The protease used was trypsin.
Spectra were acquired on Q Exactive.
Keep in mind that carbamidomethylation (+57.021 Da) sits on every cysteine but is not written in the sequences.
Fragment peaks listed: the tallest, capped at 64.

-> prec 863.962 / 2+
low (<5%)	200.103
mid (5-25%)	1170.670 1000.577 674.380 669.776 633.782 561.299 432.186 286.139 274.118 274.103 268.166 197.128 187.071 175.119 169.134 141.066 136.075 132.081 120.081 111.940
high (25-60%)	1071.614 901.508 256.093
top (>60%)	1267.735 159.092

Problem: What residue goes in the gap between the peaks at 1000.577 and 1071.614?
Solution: They sit 71.037 apart, and that matches alanine (A) (residue mass 71.037).

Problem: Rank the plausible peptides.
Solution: GTDWPVAVNLLGTVER (secure, 99%)

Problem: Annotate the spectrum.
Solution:
mz,ion
141.066,b2-H2O
159.092,W immonium
169.134,internal PV-CO
175.119,y1
197.128,internal PV
256.093,b3-H2O
268.166,internal PVA
274.103,b3
561.299,y5
674.380,y6
901.508,y8
1000.577,y9
1071.614,y10
1267.735,y12

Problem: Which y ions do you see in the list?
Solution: y1, y5, y6, y8, y9, y10 and y12.

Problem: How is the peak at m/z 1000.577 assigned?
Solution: m/z 1000.577 is labelled y9, which refers to the last 9 residues (VNLLGTVER), charge 1+.

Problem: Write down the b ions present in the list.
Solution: b3.